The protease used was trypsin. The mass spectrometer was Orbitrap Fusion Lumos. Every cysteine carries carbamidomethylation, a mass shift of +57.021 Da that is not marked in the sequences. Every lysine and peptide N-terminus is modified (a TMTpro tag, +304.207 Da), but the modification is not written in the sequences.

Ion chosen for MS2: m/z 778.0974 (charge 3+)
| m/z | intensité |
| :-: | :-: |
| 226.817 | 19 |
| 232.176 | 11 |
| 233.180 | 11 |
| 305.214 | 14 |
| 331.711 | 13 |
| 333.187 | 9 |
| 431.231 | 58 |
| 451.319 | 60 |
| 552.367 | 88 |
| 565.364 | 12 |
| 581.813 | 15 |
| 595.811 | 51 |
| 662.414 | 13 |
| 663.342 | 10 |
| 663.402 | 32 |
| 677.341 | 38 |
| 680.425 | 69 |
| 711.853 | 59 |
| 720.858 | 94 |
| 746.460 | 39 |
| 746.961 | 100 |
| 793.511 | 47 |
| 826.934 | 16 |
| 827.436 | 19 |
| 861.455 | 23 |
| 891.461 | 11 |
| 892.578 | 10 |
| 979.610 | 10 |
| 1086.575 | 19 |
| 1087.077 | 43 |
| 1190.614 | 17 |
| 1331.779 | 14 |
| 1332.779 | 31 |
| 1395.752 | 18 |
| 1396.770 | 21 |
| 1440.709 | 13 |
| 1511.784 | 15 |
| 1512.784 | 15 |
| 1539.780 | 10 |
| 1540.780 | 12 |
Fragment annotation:
- 451.319: y(1) +K
- 552.367: y(2) +T
- 680.425: y(3) +Q
- 793.511: y(4) +I
- 892.578: y(5) +V
- 979.610: y(6) +S
- 861.455: b(5)
- 431.231: b(5)++
- 1190.614: b(8) +LSE
- 595.811: b(8)++
- 677.341: b(9)++ +Y
- 1440.709: b(10) +S
- 720.858: b(10)++
- 1539.780: b(11) +V
- 826.934: b(12)++ +I
- 662.414: y(3)-H2O
- 663.402: y(3)-NH3
- 331.711: y(3)-H2O++
- 711.853: b(10)-H2O++
- 1511.784: a(11)
- 305.214: tag ion
- 827.436: b(12)++ iso1
- 1512.784: a(11) iso1
- 1540.780: b(11) iso1
Peptide: RMPGDLSEYSVIQTK
Estimated confidence: 0.99
Next best: none
Calculated monoisotopic mass: 2331.2754 Da
Precursor error: -2.1 ppm
Backbone bonds with an ion: 8 of 14
Order taken from the database: R1-D5, L6-E8